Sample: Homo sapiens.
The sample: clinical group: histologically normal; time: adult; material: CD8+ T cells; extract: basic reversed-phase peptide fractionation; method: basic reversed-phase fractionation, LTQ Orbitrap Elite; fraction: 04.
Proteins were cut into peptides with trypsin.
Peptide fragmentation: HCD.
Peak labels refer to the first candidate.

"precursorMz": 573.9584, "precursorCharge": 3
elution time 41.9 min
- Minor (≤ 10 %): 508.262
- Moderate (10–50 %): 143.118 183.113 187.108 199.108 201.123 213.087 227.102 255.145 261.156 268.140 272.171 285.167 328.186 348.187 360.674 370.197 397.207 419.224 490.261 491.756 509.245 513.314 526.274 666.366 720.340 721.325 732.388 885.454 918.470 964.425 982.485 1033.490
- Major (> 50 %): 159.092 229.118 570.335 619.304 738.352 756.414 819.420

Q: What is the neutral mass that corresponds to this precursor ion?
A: The m/z less the proton mass (1.00728), all multiplied by 3, is 1718.853 Da.

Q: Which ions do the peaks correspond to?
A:
272.171	y2
513.314	y4
570.335	y5
756.414	y6
885.454	y7
491.756	y8++
285.167	b2
526.274	b5
738.352	b7
255.145	y2-NH3
370.197	y6-NH3++
268.140	b2-NH3
508.262	b5-H2O
509.245	b5-NH3
720.340	b7-H2O
721.325	b7-NH3
360.674	b7-H2O++
199.108	int(PE-CO)
213.087	int(PD)
227.102	int(PE)
159.092	imm(W)

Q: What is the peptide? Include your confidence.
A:
- QRPGSPDPEWGLQPR (99%)

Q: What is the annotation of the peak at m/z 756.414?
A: m/z 756.414 is labelled y6, which refers to the last 6 residues (WGLQPR), charge 1+.

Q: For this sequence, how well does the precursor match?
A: The m/z calculates to 573.9569, so the error is +2.6 ppm.